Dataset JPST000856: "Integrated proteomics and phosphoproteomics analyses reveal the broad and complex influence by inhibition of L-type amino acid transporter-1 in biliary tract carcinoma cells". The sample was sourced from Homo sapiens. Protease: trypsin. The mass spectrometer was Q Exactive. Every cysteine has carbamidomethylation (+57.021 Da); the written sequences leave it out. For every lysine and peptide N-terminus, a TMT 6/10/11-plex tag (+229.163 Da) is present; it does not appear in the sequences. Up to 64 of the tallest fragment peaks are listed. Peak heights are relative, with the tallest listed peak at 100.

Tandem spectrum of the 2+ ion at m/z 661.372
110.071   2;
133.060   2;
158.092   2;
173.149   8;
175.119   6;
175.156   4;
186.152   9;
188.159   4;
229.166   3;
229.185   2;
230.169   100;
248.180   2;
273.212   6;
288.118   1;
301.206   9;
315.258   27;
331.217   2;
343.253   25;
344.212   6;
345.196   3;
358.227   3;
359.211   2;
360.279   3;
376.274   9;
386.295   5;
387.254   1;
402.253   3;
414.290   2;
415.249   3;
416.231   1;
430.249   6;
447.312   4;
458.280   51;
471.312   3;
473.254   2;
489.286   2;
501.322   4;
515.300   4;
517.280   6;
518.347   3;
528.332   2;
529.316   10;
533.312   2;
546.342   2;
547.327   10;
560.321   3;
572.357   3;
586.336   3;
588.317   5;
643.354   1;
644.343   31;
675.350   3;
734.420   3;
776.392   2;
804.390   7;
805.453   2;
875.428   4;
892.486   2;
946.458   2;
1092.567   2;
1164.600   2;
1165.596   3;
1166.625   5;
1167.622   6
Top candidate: AESASEAAK
Match probability: 0.99
Modified residues: only the fixed ones
Molecular formula: C50[13C]8H98N12[15N]2O20
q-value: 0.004
Source protein: B-cell receptor-associated protein 31 (BCAP31, P51572)
Organism: Homo sapiens
Precursor neutral mass: 1320.729 Da
Termini: one end was not made by the enzyme
Residues whose order the peaks leave open: none
Peak labels: 376.274 y_1, 447.312 y_2, 518.347 y_3, 734.420 y_5, 805.453 y_6, 892.486 y_7, 301.206 b_1, 430.249 b_2, 517.280 b_3, 588.317 b_4, 675.350 b_5, 804.390 b_6, 875.428 b_7, 946.458 b_8, 501.322 y_3-NH3, 273.212 a_1, 402.253 a_2, 489.286 a_3, 560.321 a_4, 776.392 a_6, 230.169 intact tag